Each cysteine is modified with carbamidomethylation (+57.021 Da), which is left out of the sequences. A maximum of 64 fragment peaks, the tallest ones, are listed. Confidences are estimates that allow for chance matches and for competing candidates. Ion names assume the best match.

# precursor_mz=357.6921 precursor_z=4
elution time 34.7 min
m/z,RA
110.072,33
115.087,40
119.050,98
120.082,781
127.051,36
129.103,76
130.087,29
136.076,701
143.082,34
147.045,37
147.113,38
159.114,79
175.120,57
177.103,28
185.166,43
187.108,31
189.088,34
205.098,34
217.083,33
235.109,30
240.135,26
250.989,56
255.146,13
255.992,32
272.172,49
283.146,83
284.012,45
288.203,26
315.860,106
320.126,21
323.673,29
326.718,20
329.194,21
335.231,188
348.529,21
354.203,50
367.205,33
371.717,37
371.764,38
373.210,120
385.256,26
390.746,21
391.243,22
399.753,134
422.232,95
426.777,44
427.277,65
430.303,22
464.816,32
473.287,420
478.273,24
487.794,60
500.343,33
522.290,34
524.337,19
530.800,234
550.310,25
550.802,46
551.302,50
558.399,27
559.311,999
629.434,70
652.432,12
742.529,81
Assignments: y1 = 175.120, y2 = 272.172, y3 = 385.256, y5^2 = 335.231, y6^2 = 399.753, y7^2 = 473.287, y7^3 = 315.860, y8^2 = 530.800, y8^3 = 354.203, y9^2 = 559.311, y9^3 = 373.210, y10^3 = 422.232, y2-17 = 255.146, y4-17 = 524.337, y5-17 = 652.432, y5-17^2 = 326.718, y6-18^2 = 390.746, y6-17^2 = 391.243, y8-17^2 = 522.290, y9-18^2 = 550.310, y9-17^2 = 550.802, a2 = 283.146, FG-28 internal = 177.103, FG internal = 205.098, FGD internal = 320.126, imm F = 120.082, imm Y = 136.076, y9-17^2 isotope = 551.302
Proposed peptides: {"YFGDFEKRIPR": "confident, 99%"}
Modifications: none; Molecular formula: C67H98N18O17; Theoretical neutral mass: 1426.7357 Da; Share of listed intensity explained: 75%; Bonds covered: 9 of 10

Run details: The analysed material came from Homo sapiens. The protease here was trypsin. Which fragmentation method? HCD.